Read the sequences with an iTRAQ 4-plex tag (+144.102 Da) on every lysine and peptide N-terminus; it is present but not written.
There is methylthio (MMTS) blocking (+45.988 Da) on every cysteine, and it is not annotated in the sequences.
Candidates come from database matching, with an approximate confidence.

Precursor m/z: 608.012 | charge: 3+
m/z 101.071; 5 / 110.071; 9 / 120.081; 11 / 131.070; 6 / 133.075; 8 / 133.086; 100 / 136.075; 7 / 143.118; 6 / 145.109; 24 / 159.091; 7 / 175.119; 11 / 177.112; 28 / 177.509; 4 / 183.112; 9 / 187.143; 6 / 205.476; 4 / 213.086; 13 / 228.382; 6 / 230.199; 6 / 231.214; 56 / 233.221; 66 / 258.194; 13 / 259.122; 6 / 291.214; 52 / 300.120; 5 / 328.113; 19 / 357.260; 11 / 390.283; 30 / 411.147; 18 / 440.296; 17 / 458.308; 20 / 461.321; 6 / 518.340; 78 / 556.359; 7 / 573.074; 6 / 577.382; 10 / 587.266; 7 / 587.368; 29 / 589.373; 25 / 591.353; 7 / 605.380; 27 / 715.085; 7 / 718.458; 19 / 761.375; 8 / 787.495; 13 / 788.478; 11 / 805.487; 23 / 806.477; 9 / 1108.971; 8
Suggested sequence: LVTFLSPDDTAGAVK, 99%
Mods: only the fixed ones | Bonds covered: 11 of 14 | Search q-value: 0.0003 | Residues the ladder does not order: P7-T10
Identified fragments: imm F 120.081, intact tag 145.109, int(PD) 213.086, a1+ 230.199, b1+ 258.194, y1+ 291.214, int(SPD) 300.120, int(PDD) 328.113, b2+ 357.260, y2+ 390.283, b3-H2O+ 440.296, b3+ 458.308, y3+ 461.321, y4+ 518.340, a4+ 577.382, b4-H2O+ 587.368, y5+ 589.373, b4+ 605.380, b5+ 718.458, b6-H2O+ 787.495, b6+ 805.487

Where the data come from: Species listed for the study: Triticum aestivum and Triticum turgidum subsp. durum. Flour extracted with 50% 1-propanol/Tris/DTT (total extractable protein), acetone precipitation, trypsin digestion, iTRAQ 4-plex labelling, high-pH RP fractionation into 12 fractions, nanoLC on PepMap C18 with Q Exactive HF DDA. The protease here was trypsin. Which instrument? Q Exactive HF.